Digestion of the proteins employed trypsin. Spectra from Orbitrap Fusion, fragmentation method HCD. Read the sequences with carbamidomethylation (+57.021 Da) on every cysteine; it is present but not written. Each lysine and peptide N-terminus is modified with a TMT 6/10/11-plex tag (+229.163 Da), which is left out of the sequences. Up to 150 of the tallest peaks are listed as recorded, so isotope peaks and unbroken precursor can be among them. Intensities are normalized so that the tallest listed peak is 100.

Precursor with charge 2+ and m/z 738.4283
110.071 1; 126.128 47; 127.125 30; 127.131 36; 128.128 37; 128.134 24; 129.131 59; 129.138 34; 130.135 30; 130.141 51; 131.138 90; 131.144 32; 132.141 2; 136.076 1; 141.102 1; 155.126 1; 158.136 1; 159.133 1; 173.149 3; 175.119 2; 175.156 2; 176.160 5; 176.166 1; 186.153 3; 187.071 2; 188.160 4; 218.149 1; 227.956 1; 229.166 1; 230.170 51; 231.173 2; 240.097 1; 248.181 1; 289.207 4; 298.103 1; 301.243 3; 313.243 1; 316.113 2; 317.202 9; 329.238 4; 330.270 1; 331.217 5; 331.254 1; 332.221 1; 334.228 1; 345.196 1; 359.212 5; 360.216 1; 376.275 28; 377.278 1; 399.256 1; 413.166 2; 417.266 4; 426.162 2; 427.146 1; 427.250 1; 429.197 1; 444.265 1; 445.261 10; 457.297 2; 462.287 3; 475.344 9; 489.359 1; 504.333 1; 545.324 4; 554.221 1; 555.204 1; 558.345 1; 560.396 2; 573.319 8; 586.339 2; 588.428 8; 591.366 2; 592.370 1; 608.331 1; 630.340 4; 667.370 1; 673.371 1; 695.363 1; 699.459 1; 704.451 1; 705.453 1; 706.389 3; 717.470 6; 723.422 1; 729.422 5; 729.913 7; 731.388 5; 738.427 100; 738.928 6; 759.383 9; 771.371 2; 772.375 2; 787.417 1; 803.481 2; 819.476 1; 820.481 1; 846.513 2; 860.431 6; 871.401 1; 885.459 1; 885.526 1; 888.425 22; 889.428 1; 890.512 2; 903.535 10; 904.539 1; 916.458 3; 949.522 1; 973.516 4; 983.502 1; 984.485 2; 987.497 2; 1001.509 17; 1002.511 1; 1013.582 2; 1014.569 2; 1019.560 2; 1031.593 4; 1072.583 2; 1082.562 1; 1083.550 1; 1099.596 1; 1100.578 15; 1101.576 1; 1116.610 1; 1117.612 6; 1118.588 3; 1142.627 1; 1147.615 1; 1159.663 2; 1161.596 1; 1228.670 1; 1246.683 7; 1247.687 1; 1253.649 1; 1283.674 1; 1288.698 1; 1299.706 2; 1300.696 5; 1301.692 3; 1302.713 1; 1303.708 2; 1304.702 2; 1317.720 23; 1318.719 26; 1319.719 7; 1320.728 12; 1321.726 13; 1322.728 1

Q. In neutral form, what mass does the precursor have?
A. The neutral mass is 1474.842 Da, from (m/z − 1.00728) × 2.

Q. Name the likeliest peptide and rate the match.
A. SQQGEELVK, 99%

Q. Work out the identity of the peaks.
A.
- y1, 376.275
- y2, 475.344
- y3, 588.428
- y4, 717.470
- y5, 846.513
- y6, 903.535
- y7, 1031.593
- b1, 317.202
- b2, 445.261
- b3, 573.319
- b4, 630.340
- b5, 759.383
- b6, 888.425
- b7, 1001.509
- b8, 1100.578
- y4-H2O, 699.459
- y6-H2O, 885.526
- y7-H2O, 1013.582
- y7-NH3, 1014.569
- y8-NH3, 1142.627
- b2-H2O, 427.250
- b6-NH3, 871.401
- b7-H2O, 983.502
- b7-NH3, 984.485
- b8-H2O, 1082.562
- b8-NH3, 1083.550
- a1, 289.207
- a2, 417.266
- a3, 545.324
- a5, 731.388
- a6, 860.431
- a7, 973.516
- a8, 1072.583
- precursor-H2O++, 729.422
- precursor-NH3++, 729.913
- precursor++, 738.427
- internal GE, 187.071
- internal GEE-H2O, 298.103
- internal GEE, 316.113
- internal GEEL, 429.197
- tag ion, 230.170
- tag reporter, 126.128
- tag reporter, 127.125
- tag reporter, 127.131
- tag reporter, 128.128
- tag reporter, 128.134
- tag reporter, 129.131
- tag reporter, 129.138
- tag reporter, 130.135
- tag reporter, 130.141
- tag reporter, 131.138
- tag reporter, 131.144
- tag reporter iso1, 132.141
- tag ion iso1, 231.173
- y1 iso1, 377.278
- precursor++ iso1, 738.928
- b6 iso1, 889.428
- y6 iso1, 904.539
- b7 iso1, 1002.511
- b8 iso1, 1101.576

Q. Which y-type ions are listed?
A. y1, y2, y3, y4, y5, y6 and y7.

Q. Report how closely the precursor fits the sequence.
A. The calculated m/z equals 738.4271; accordingly, the error equals +1.6 ppm.

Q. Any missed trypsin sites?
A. No missed cleavages.